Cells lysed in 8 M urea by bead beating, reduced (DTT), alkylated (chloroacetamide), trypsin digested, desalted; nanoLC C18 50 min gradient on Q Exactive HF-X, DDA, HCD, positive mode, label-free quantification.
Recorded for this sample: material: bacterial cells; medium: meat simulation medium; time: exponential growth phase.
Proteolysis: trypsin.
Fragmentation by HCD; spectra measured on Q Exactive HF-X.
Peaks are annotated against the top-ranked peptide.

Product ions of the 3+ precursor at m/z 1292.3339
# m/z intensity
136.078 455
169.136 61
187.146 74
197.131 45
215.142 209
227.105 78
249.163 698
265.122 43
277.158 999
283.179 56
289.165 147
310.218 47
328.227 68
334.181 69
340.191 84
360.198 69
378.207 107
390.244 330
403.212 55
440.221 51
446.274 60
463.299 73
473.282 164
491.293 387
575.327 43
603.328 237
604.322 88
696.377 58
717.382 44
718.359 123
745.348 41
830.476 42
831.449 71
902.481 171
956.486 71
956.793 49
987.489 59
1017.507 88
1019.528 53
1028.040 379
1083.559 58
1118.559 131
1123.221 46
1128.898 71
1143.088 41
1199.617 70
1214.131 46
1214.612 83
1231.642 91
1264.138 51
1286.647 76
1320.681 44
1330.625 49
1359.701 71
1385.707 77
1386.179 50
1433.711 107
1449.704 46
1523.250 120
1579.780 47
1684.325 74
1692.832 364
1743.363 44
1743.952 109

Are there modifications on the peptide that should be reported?
Nope.

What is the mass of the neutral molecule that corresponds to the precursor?
3873.980 Da, found by subtracting 1.00728 from the m/z and multiplying the difference by 3.

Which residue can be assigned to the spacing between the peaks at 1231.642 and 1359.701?
The match is glutamine (Q): gap 128.059, residue mass 128.059.

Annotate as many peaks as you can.
277.158  b2
249.163  a2
136.078  immonium Y
491.293  b4
1028.040  y19²⁺
390.244  b3
603.328  y5
215.142  int(LT)
902.481  y8
473.282  b4-H2O
289.165  y2
1118.559  y10
718.359  y6
1523.250  y27²⁺
1231.642  y11
1017.507  y9
340.191  int(PEI)
1214.612  y11-NH3
227.105  int(PE)
1286.647  p-NH3³⁺
1684.325  y30-NH3²⁺
187.146  int(LT-CO)
463.299  a4
831.449  y7
1359.701  y12
1199.617  y22²⁺
328.227  int(LLT)
1083.559  y20-NH3²⁺
283.179  int(PGK)
403.212  y3
1019.528  y19-NH3²⁺
1264.138  y23²⁺
310.218  int(LLT-H2O)
197.131  int(LT-H2O)
1320.681  y24²⁺
1743.363  y31²⁺
830.476  b7
745.348  int(PEIFEE)

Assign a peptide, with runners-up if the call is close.
YLLTPEIFEELENTQPGKGNEIQLTDAIDSLNNR [very high, 99%]

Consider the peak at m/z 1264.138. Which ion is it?
m/z 1264.138, ion y23²⁺, the last 23 residues (ENTQPGKGNEIQLTDAIDSLNNR), charge 2+.

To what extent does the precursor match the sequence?
From the calculated m/z, 1292.3164, an error of +13.6 ppm follows.

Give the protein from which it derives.
UTP--glucose-1-phosphate uridylyltransferase (galU, A0AB35FY88, Leuconostoc gelidum), residues 207 to 240 (not unique: other genes encoding it, 1).

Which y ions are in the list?
y2, y3, y5, y6, y7, y8, y9, y10, y11, y12, y19, y22, y23, y24, y27 and y31.